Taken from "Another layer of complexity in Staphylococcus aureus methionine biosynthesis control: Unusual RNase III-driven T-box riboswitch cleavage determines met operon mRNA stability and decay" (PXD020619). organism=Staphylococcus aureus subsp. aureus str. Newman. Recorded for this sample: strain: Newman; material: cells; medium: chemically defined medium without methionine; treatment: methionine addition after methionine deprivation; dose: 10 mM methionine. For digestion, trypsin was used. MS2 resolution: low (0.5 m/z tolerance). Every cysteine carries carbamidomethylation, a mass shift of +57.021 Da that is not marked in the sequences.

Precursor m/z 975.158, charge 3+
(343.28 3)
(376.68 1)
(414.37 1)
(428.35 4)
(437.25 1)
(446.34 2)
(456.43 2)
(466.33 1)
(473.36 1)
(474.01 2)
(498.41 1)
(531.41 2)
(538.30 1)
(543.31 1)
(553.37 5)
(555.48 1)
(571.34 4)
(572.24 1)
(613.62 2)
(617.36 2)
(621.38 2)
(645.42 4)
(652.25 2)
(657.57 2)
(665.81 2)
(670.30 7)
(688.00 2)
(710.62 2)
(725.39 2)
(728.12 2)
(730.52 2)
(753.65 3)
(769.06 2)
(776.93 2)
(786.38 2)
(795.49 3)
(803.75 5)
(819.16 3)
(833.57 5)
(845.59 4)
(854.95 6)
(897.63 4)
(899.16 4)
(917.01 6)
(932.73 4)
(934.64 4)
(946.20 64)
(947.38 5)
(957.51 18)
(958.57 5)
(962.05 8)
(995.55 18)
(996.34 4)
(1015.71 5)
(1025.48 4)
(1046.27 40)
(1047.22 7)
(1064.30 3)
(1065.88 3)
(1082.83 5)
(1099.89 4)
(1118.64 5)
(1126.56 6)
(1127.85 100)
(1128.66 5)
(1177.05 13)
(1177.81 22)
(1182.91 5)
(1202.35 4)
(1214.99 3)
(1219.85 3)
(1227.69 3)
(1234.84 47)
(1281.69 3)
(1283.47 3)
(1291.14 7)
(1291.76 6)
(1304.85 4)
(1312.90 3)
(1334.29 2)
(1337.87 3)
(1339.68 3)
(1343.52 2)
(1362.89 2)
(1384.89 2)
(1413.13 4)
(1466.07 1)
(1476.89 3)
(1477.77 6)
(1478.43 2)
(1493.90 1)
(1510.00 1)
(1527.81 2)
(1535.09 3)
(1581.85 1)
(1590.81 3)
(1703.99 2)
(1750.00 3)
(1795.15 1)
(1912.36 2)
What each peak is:
- 897.63: y15^2
- 946.20: y16^2
- 995.55: y17^2
- 1046.27: y18^2
- 1127.85: y19^2
- 1177.05: y20^2
- 1234.84: y21^2
- 456.43: b5
- 571.34: b6
- 670.30: b7
- 934.64: b9
- 572.24: b6 13C
Proposed peptide: VGGELDVYTVPELEEVLTPMR[Label:13C(6)15N(4)]QDGTR[Label:13C(6)15N(4)]
Assignment confidence: 0.90
Alternatives: nothing close
PTMs: a heavy SILAC label on R21 and a heavy SILAC label on R26; Molecular formula: C113[13C]12H203N25[15N]8O44S; Monoisotopic mass: 2922.4548 Da; Bond coverage: 7 of 25; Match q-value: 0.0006; From protein: Anti-sigma-B factor antagonist (rsbV, P66837); Protein positions: 18-43; Protein's organism: Staphylococcus aureus; Neutral mass: 2922.452 Da